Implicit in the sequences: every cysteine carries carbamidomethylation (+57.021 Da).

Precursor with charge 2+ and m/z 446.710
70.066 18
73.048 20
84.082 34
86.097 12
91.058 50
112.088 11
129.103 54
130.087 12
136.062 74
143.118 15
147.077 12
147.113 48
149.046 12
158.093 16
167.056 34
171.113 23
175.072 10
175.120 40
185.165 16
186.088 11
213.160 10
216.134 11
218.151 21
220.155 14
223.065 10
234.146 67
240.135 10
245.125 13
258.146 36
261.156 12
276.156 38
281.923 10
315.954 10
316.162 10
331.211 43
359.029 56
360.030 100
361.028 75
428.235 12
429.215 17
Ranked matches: {"SSGSSSGPAR": "tentative"}
Observed mass: 891.405 Da
Fragment annotation: 175.120: y1+; 175.072: b2+; 158.093: y1-NH3+; 147.077: a2+; 70.066: P immonium; 112.088: R-NH3 immonium

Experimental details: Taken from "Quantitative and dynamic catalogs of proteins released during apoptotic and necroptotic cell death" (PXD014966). The biological material was derived from Homo sapiens. Sample details: time: 7 h; method: label-free. The protease here was trypsin. Fragmentation mode: HCD.